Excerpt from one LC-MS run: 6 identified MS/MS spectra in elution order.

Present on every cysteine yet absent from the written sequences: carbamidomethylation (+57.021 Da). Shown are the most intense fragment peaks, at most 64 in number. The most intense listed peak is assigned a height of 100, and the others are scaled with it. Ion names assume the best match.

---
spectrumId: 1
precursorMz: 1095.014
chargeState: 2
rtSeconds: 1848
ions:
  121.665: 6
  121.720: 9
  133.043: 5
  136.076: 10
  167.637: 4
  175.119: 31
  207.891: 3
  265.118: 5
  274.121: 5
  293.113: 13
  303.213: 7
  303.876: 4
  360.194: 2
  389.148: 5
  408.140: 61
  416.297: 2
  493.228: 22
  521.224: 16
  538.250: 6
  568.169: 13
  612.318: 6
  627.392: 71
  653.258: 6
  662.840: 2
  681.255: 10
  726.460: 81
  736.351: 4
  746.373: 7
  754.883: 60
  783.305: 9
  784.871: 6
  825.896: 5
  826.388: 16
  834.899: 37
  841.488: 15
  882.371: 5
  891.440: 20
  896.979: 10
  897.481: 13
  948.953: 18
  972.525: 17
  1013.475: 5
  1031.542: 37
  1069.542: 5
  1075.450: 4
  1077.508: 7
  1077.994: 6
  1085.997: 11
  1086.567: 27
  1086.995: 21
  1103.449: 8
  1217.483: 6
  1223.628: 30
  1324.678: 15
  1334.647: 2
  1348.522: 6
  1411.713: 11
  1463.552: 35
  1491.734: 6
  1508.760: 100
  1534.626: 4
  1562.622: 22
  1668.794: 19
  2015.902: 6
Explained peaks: y1 +R = 175.119, y2 +K = 303.213, y3 +I = 416.297, y5 +PN = 627.392, y6 +V = 726.460, y7 +D = 841.488, y8 +M = 972.525, y9 +N = 1086.567, y10 +H = 1223.628, y10 2+ = 612.318, y11 +T = 1324.678, y11 2+ = 662.840, y12 +S = 1411.713, y13 +P = 1508.760, y13 2+ = 754.883, y14 +C = 1668.794, y14 2+ = 834.899, y15 2+ +I = 891.440, y16 2+ +D = 948.953, y17 2+ +E = 1013.475, b2 +YE = 293.113, b3 +D = 408.140, b4 +I = 521.224, b5 +C = 681.255, b9 = 1103.449, b10 +N = 1217.483, b11 +M = 1348.522, b12 +D = 1463.552, b13 +V = 1562.622, y9-NH3 = 1069.542, y13-NH3 = 1491.734, y13-NH3 2+ = 746.373, y14-H2O 2+ = 825.896, y14-NH3 2+ = 826.388, a2 = 265.118, a4 = 493.228, a5 = 653.258, a9 = 1075.450, a13 = 1534.626, precursor-H2O 2+ = 1085.997, int IC = 274.121, int DIC = 389.148, immonium C(cam) = 133.043, immonium Y = 136.076
Putative peptide: YEDICPSTHNMDVPNIKR
Confidence in the match: 0.99
Competing matches: none close
Theoretical neutral mass: 2188.0041 Da
Measured neutral mass: 2188.013 Da

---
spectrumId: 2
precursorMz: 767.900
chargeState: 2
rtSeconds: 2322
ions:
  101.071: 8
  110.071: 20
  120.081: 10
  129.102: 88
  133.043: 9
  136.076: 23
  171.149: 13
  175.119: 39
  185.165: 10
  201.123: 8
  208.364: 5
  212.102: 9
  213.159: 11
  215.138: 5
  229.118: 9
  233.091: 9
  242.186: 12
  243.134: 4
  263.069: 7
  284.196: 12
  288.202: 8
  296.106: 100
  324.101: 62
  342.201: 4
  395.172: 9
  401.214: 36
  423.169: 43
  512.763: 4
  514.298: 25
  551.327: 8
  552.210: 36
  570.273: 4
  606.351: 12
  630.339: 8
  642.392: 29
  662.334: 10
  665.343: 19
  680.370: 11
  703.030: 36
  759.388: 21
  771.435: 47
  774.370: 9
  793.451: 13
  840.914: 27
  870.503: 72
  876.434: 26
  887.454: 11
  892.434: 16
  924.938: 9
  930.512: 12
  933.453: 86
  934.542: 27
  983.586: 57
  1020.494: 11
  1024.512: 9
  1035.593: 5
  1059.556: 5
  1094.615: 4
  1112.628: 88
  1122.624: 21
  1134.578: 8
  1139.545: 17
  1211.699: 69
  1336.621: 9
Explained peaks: y1 +R = 175.119, y3 +PE = 401.214, y4 +L = 514.298, y5 +K = 642.392, y6 +E = 771.435, y7 +V = 870.503, y8 +I = 983.586, y9 +E = 1112.628, y10 +V = 1211.699, y10 2+ = 606.351, b2 +CY = 324.101, b3 +V = 423.169, b4 +E = 552.210, b9 = 1134.578, y9-H2O = 1094.615, a1 = 133.043, a2 = 296.106, a3 = 395.172, precursor-NH3 2+ = 759.388, int IV-CO = 185.165, int VE-CO = 201.123, int IV = 213.159, int EI-CO = 215.138, int VE = 229.118, int KL = 242.186, int EI = 243.134, int VEI = 342.201, immonium Y = 136.076
Putative peptide: CYVEIVEKLPER
Confidence in the match: 0.99
Competing matches: none close
Theoretical neutral mass: 1533.7861 Da
Protein: Inactive ADP-ribosyltransferase ARH2 (ADPRHL1, Q8NDY3)
Measured neutral mass: 1533.785 Da

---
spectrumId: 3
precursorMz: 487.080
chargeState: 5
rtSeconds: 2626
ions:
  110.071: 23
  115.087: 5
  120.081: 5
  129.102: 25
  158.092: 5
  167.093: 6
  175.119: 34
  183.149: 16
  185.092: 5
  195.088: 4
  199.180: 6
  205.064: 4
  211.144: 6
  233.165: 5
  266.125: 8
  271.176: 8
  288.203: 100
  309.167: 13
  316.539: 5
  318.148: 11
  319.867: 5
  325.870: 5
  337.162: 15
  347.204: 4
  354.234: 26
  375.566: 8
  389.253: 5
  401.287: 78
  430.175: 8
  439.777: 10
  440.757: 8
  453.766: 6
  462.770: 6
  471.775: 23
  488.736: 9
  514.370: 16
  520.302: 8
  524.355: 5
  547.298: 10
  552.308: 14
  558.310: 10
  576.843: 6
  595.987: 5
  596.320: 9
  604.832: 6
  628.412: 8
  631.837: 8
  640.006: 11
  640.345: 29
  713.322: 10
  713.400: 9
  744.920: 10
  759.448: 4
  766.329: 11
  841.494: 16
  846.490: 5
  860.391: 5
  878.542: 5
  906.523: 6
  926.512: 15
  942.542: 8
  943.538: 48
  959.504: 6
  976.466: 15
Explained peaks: y1 +R = 175.119, y2 +L = 288.203, y3 +L = 401.287, y4 +L = 514.370, y5 +N = 628.412, y6 +M = 759.448, y7 +S = 846.490, y8 +P = 943.538, y11 2+ +AGH = 604.832, y12 2+ +A = 640.345, b2 +M(ox)G = 205.064, b3 +L = 318.148, b7 = 713.400, b8 +K = 841.494, b9 +T = 942.542, b9 2+ = 471.775, b10 2+ +P = 520.302, b10 3+ = 347.204, b11 2+ +I = 576.843, b15 2+ = 744.920, b17 3+ +PS = 558.310, b19 2+ +MN = 959.504, b19 3+ = 640.006, y1-NH3 = 158.092, y2-NH3 = 271.176, y8-NH3 = 926.512, y11-NH3 2+ = 596.320, y12-NH3 2+ = 631.837, b9-CH4SO = 878.542, b9-H2O 2+ = 462.770, int GH-CO = 167.093, int PL-CO = 183.149, int PS = 185.092, int GH = 195.088, int PL = 211.144, int AGH = 266.125, int AAGH = 337.162, int PSMN = 430.175, int PIAAGH = 547.298, immonium H = 110.071
Putative peptide: M(ox)GLKGPLKTPIAAGHPSMNLLLR
Confidence in the match: 0.99
Competing matches: none close
Theoretical neutral mass: 2430.3603 Da
Protein: Isocitrate dehydrogenase [NAD] subunit alpha, mitochondrial (IDH3A, P50213)
Measured neutral mass: 2430.364 Da

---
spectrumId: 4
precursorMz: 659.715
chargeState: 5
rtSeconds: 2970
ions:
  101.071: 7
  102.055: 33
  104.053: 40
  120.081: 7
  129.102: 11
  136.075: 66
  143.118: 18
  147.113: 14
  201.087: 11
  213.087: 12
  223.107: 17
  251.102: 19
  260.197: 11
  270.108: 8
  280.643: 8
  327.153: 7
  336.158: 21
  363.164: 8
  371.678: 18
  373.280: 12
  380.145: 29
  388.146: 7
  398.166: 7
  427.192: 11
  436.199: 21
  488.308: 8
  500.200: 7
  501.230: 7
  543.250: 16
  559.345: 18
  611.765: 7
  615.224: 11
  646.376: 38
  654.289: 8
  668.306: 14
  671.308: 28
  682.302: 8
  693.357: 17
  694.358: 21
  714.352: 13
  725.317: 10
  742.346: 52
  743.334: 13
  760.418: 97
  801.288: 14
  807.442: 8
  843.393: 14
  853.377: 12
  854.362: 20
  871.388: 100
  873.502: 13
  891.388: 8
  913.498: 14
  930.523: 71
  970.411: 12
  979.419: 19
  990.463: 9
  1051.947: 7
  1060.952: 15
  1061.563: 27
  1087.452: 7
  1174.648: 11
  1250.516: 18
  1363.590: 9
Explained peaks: y1 +K = 147.113, y2 +L = 260.197, y3 +L = 373.280, y4 +D = 488.308, y5 +A = 559.345, y6 +S = 646.376, y7 +N = 760.418, y8 +L = 873.502, y9 +G = 930.523, y10 +M = 1061.563, y11 +L = 1174.648, b4 = 543.250, b5 +Q = 671.308, b5 2+ = 336.158, b6 +A = 742.346, b6 2+ = 371.678, b7 +E = 871.388, b7 2+ = 436.199, b18 2+ = 979.419, b19 2+ +Y = 1060.952, y1-H2O = 129.102, y9-NH3 = 913.498, b5-NH3 = 654.289, b5-H2O 2+ = 327.153, b6-NH3 = 725.317, b6-NH3 2+ = 363.164, b7-H2O = 853.377, b7-NH3 = 854.362, b7-H2O 2+ = 427.192, b16-H2O 2+ = 891.388, b18-H2O 2+ = 970.411, b19-H2O 2+ = 1051.947, a1 = 101.071, a6 = 714.352, a7 = 843.393, int AE = 201.087, int PD = 213.087, int PDG = 270.108, int NSAD = 388.146, int PDGTE = 500.200, int PDGTED = 615.224, immonium E = 102.055, immonium M = 104.053, immonium Y = 136.075
Putative peptide: QREEQAEPDGTEDADKSAYLMGLNSADLLK
Confidence in the match: 0.99
Competing matches: none close
Theoretical neutral mass: 3293.5358 Da
Protein: Myosin-6 (MYH6, P13533)
Measured neutral mass: 3293.539 Da

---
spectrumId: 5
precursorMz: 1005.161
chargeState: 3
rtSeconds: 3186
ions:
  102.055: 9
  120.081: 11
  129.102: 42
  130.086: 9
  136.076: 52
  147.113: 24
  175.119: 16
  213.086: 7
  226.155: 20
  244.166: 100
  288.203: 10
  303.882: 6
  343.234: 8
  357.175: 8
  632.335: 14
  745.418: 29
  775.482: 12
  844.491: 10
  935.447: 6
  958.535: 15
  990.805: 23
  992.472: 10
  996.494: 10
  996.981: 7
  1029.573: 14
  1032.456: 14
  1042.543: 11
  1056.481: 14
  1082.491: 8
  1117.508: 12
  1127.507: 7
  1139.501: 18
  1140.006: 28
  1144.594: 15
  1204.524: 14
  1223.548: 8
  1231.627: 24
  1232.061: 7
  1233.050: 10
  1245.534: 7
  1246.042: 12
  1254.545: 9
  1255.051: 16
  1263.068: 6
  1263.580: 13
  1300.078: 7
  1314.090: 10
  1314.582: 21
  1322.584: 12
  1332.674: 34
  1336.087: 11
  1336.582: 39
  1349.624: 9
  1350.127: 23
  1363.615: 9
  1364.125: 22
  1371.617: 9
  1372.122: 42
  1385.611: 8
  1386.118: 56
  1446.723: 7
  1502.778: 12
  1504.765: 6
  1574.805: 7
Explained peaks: y1 +R = 175.119, y2 +L = 288.203, y5 +TNE = 632.335, y6 +L = 745.418, y7 +V = 844.491, y8 +N = 958.535, y9 +A = 1029.573, y10 +D = 1144.594, y11 +S = 1231.627, y12 +T = 1332.674, y14 +GI = 1502.778, b10 = 1254.545, b17 2+ = 935.447, int LNE = 357.175, immonium E = 102.055, immonium Y = 136.076
Putative peptide: IYKLNEDM(ox)ACSVAGITSDANVLTNELR
Confidence in the match: 0.90
Competing matches: none close
Theoretical neutral mass: 3012.4532 Da
Protein: Proteasome subunit alpha type-4 (PSMA4, P25789)
Measured neutral mass: 3012.461 Da

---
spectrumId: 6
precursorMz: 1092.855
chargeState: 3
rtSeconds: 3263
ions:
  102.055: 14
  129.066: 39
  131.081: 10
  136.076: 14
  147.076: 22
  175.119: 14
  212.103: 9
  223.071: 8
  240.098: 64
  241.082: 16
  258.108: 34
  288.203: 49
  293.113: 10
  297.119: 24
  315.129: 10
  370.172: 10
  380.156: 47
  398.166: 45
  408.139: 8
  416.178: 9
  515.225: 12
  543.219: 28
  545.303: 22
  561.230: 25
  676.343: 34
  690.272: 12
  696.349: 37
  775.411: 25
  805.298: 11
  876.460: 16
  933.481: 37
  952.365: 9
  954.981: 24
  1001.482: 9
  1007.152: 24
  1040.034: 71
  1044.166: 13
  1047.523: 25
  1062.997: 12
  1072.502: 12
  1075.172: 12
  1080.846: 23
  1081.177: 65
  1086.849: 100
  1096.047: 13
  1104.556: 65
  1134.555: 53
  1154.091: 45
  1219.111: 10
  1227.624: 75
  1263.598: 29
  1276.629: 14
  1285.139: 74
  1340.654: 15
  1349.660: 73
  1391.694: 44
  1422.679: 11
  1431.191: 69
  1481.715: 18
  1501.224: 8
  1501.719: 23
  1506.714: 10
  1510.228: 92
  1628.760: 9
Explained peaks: y1 +R = 175.119, y2 +L = 288.203, y5 +GAE = 545.303, y6 +M = 676.343, y7 +V = 775.411, y8 +T = 876.460, y9 +G = 933.481, y10 +N = 1047.523, y11 +S = 1134.555, y12 +E = 1263.598, y13 +K = 1391.694, y13 2+ = 696.349, y14 +D = 1506.714, y17 2+ +RVF = 954.981, y19 2+ +GL = 1040.034, y20 2+ +E = 1104.556, y21 2+ +V = 1154.091, y22 2+ +F = 1227.624, y23 2+ +D = 1285.139, y24 2+ +E = 1349.660, y25 2+ +Y = 1431.191, y26 2+ +T = 1481.715, y27 2+ +G = 1510.228, y27 3+ = 1007.152, b2 +EQ = 258.108, b3 +G = 315.129, b4 +T = 416.178, y20-NH3 2+ = 1096.047, y22-NH3 2+ = 1219.111, y23-NH3 2+ = 1276.629, y24-H2O 2+ = 1340.654, y25-NH3 2+ = 1422.679, y27-H2O 2+ = 1501.224, y27-NH3 2+ = 1501.719, b2-H2O = 240.098, b2-NH3 = 241.082, b3-H2O = 297.119, b4-H2O = 398.166, b5-H2O = 561.230, b6-H2O = 690.272, b7-H2O = 805.298, b8-H2O = 952.365, b18-H2O 2+ = 1062.997, a1 = 102.055, precursor-H2O 3+ = 1086.849, int GA = 129.066, int YE = 293.113, int YED = 408.139, immonium Y = 136.076
Putative peptide: EQGTYEDFVEGLRVFDKESNGTVMGAELR
Confidence in the match: 0.99
Competing matches: none close
Theoretical neutral mass: 3275.5405 Da
Protein: Myosin light chain 4 (MYL4, P12829)
Measured neutral mass: 3275.543 Da

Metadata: Sample source (organism): Homo sapiens. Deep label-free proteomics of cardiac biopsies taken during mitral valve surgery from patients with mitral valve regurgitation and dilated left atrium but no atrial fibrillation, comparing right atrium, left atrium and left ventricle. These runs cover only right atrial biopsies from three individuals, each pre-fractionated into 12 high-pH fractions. Recorded for this sample: material: right atrium biopsy; clinical group: mitral valve regurgitation; fraction: 8. The protease used was trypsin. Spectra from Q Exactive, fragmentation method HCD.